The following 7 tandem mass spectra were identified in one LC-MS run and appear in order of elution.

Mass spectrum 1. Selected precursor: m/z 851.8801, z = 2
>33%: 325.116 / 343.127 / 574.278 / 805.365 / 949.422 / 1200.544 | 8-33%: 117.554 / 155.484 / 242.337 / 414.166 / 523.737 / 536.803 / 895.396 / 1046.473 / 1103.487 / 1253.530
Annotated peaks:
574.278  y5
805.365  y8
949.422  y10
1046.473  y11
523.737  y11++
1103.487  y12
1200.544  y13
343.127  b4-H2O
414.166  b5-H2O
ID: (+42.01)-SGSSAAPGPGSGSSPAAC(+57.02)R
Match confidence: 90%
Mods: acetylation on the N-terminus and carbamidomethylation on C18
Precursor error: +4.7 ppm
Taxon: Mus musculus

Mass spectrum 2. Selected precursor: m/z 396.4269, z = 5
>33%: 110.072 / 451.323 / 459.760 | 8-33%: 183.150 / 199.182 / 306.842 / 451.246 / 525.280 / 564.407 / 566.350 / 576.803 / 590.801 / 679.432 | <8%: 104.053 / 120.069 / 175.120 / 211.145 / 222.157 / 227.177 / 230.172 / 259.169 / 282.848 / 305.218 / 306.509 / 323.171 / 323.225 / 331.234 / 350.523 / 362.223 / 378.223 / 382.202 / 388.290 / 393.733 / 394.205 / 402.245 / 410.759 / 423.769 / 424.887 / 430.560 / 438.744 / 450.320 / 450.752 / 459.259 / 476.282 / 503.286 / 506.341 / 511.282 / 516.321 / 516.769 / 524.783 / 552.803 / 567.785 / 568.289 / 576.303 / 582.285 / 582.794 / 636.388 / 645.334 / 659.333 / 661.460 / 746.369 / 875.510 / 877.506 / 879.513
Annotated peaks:
451.323  y1
564.407  y2
661.460  y3
331.234  y3++
402.245  b4++
459.760  b5++
306.842  b5+++
525.280  b6++
350.523  b6+++
590.801  b7++
394.205  b7+++
659.333  b8++
393.733  b4-NH3++
450.752  b5-H2O++
451.246  b5-NH3++
516.769  b6-NH3++
582.285  b7-NH3++
183.150  int PL-CO
211.145  int PL
104.053  immonium M
110.072  immonium H
305.218  tag ion
ID: (+304.21)-RRGEDMMHPLK(+304.21)
Match confidence: 99%
Mods: a TMTpro tag on the N-terminus and a TMTpro tag on K11
Precursor error: +4.2 ppm
Taxon: Mus musculus

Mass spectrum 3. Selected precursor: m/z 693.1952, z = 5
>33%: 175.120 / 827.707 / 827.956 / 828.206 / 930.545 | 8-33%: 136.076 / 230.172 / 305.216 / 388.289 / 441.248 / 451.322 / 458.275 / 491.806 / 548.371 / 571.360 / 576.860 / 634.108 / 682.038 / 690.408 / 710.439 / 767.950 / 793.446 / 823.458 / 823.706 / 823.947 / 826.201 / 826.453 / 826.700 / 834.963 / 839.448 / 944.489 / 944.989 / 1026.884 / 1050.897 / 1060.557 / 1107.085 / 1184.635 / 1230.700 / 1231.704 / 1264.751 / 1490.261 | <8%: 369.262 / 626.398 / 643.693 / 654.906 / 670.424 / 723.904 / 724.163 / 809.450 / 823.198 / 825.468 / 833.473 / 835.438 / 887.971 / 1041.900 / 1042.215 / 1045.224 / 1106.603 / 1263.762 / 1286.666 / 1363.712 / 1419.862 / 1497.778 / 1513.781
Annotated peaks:
175.120  y1
458.275  y4
571.360  y5
670.424  y6
833.473  y7
930.545  y8
1419.862  y10
710.439  y10++
369.262  b1++
491.806  b3++
576.860  b5++
626.398  b6++
654.906  b7++
690.408  b8++
643.693  b12+++
441.248  y4-NH3
136.076  immonium Y
305.216  tag ion
ID: (+304.21)-K(+304.21)MNLGVGAYRDDNGK(+304.21)PYVLPSVR
Match confidence: 90%
Mods: a TMTpro tag on the N-terminus, a TMTpro tag on K1 and a TMTpro tag on K15
Precursor error: -1.1 ppm
Taxon: Mus musculus

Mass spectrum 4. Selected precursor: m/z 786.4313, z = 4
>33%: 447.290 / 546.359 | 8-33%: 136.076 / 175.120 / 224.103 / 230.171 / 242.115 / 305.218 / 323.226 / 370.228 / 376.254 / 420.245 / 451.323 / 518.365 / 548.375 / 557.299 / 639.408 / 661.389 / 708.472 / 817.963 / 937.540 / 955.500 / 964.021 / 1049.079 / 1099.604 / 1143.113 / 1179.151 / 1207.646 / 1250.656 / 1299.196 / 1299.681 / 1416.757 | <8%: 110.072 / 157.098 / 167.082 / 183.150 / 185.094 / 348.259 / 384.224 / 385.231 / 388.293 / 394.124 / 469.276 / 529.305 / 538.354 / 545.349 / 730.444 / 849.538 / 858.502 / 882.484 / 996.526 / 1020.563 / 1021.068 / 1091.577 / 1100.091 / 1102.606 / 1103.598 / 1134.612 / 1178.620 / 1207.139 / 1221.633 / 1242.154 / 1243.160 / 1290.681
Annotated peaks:
175.120  y1
708.472  y3
937.540  y5
469.276  y5++
661.389  y8++
817.963  y11++
882.484  y12++
964.021  y13++
1020.563  y14++
1049.079  y15++
1099.604  y16++
1143.113  y17++
1178.620  y18++
1207.139  y19++
1250.656  y20++
1299.196  y21++
376.254  b1
447.290  b2
546.359  b3
730.444  b5
858.502  b7
1103.598  b10
955.500  y13-NH3++
1134.612  y17-NH3++
1242.154  y20-NH3++
1290.681  y21-NH3++
348.259  a1
518.365  a3
157.098  int PS-CO
167.082  int PS-H2O
185.094  int PS
224.103  int PSG-H2O
242.115  int PSG
136.076  immonium Y
305.218  tag ion
1021.068  y14++ 13C
1207.646  y19++ 13C
ID: (+304.21)-AAVPSGASTGIYEALELRDNDK(+304.21)TR
Match confidence: 99%
Mods: a TMTpro tag on the N-terminus and a TMTpro tag on K22
Precursor error: +1.4 ppm

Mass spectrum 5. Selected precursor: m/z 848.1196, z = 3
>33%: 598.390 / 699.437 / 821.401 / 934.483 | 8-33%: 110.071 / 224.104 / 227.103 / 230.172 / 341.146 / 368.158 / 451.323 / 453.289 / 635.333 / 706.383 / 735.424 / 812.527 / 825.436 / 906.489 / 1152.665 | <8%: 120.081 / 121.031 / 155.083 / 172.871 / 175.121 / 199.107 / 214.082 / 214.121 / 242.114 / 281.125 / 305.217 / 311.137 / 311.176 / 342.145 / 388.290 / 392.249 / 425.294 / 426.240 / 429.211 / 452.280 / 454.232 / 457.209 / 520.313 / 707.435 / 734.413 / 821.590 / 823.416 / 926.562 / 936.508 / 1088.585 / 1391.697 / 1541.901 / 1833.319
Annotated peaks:
451.323  y1
598.390  y2
699.437  y3
812.527  y4
926.562  y5
1152.665  y7
392.249  b1
520.313  b2
635.333  b3
706.383  b4
821.401  b5
934.483  b6
906.489  a6
155.083  int PG
199.107  int PE-CO
224.104  int PGS-H2O
227.103  int PE
242.114  int PGS
341.146  int PEN
454.232  int PENL
457.209  int PGSSGA
120.081  immonium F
305.217  tag ion
ID: (+304.21)-SQDADLPGSSGAPENLTFK(+304.21)
Match confidence: 99%
Mods: a TMTpro tag on the N-terminus and a TMTpro tag on K19
Precursor error: +6.4 ppm
Taxon: Mus musculus

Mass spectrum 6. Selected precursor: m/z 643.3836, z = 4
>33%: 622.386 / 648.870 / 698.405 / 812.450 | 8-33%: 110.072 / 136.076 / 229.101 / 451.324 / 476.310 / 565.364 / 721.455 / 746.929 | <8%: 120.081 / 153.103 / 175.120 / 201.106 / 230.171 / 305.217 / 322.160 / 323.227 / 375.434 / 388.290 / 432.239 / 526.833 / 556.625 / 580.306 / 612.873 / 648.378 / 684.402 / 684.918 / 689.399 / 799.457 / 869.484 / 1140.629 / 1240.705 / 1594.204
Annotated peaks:
451.324  y1
565.364  y2
622.386  y3
721.455  y4
476.310  b3++
526.833  b4++
648.870  b6++
698.405  b7++
746.929  b8++
812.450  b9++
689.399  b7-H2O++
201.106  int PM-CO
229.101  int PM
305.217  tag ion
ID: (+304.21)-VK(+304.21)DTEDVPMILVGNK(+304.21)
Match confidence: 99%
Mods: a TMTpro tag on the N-terminus, a TMTpro tag on K2 and a TMTpro tag on K15
Precursor error: +3.2 ppm

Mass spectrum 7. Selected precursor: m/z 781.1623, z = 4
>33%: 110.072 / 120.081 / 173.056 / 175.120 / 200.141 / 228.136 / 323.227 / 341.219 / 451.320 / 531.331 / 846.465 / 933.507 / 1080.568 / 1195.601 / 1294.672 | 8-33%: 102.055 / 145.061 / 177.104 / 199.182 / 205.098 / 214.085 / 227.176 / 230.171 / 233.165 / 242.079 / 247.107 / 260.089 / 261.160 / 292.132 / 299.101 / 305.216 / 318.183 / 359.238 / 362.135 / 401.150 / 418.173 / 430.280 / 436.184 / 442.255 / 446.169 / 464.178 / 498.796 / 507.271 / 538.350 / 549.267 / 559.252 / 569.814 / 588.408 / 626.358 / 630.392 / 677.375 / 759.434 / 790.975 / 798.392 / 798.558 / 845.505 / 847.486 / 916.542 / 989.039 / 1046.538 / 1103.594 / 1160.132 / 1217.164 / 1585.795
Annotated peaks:
175.120  y1
359.238  y3
430.280  y4
531.331  y5
630.392  y6
759.434  y7
846.465  y8
933.507  y9
1080.568  y10
1195.601  y11
1294.672  y12
1585.795  y15
292.132  int SGF
318.183  int GFL
341.219  int LIN
102.055  immonium E
110.072  immonium H
120.081  immonium F
305.216  tag ion
ID: (+304.21)-DGSGFLINLIDSPGHVDFSSEVTAALR
Match confidence: 90%
Mods: a TMTpro tag on the N-terminus
Precursor error: +4.8 ppm
Taxon: Mus musculus

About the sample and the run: The sample was prepared from Mus musculus. Proteins were proteolysed with trypsin. Acquisition was done on Orbitrap Fusion Lumos.